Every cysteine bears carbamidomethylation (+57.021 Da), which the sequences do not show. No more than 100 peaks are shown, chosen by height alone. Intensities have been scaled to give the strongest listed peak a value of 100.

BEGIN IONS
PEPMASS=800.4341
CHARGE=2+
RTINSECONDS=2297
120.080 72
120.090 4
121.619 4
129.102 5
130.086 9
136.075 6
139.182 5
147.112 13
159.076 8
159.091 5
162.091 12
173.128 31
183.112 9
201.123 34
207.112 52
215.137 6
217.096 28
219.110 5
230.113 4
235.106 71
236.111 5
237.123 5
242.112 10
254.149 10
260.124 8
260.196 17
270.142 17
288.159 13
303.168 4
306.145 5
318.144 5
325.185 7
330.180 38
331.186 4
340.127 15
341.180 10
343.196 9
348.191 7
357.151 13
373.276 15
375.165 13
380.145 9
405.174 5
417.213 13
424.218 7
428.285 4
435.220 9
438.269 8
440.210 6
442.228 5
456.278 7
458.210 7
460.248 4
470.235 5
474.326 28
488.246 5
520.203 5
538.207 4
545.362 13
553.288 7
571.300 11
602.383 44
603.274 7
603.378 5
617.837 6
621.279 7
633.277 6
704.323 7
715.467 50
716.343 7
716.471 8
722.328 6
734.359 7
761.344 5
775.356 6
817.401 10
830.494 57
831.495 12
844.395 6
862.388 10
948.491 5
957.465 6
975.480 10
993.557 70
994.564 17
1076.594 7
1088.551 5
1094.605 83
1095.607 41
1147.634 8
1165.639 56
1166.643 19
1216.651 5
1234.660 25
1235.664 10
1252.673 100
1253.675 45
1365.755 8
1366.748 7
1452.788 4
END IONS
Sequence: FSISATYDLGATLLK (almost certain, 99%)
Mass error: -1.2 ppm | Matched intensity: 77% | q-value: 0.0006 | Measured neutral mass: 1598.854 Da
Marked peaks: 147.112 [y1]; 260.196 [y2]; 373.276 [y3]; 474.326 [y4]; 545.362 [y5]; 602.383 [y6]; 715.467 [y7]; 830.494 [y8]; 993.557 [y9]; 1094.605 [y10]; 1165.639 [y11]; 1252.673 [y12]; 1365.755 [y13]; 1452.788 [y14]; 235.106 [b2]; 348.191 [b3]; 435.220 [b4]; 129.102 [y1-18]; 130.086 [y1-17]; 1076.594 [y10-18]; 1147.634 [y11-18]; 1234.660 [y12-18]; 617.837 [y12-18^2]; 217.096 [b2-18]; 330.180 [b3-18]; 417.213 [b4-18]; 488.246 [b5-18]; 207.112 [a2]; 159.076 [SA internal]; 173.128 [SI-28 internal]; 183.112 [SI-18 internal]; 201.123 [SI internal]; 215.137 [TL internal]; 230.113 [GAT internal]; 242.112 [SAT-18 internal]; 260.124 [SAT internal]; 343.196 [LGAT internal]; 380.145 [TYD internal]; 120.080 [Imm-F]; 136.075 [Imm-Y]; 236.111 [b2 isotope]; 331.186 [b3-18 isotope]; 716.471 [y7 isotope]; 831.495 [y8 isotope]; 994.564 [y9 isotope]; 1095.607 [y10 isotope]; 1166.643 [y11 isotope]; 1235.664 [y12-18 isotope]; 1253.675 [y12 isotope]; 1366.748 [y13 isotope]

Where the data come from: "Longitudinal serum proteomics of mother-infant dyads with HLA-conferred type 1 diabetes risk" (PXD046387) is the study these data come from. Sampled organism(s): Homo sapiens. Serum diluted in 8 M urea, reduced (DTT), alkylated (IAA), trypsin digested, SepPak desalted; 500 ng on EASY-nLC 1200 with 40 cm C18 column, Q Exactive HF, data-dependent top-15 HCD. Experimental condition: material: cord blood serum; clinical group: HLA-conferred type 1 diabetes risk; time: birth. Protein digestion was performed with trypsin. Fragment spectra were generated by HCD and measured on Q Exactive HF.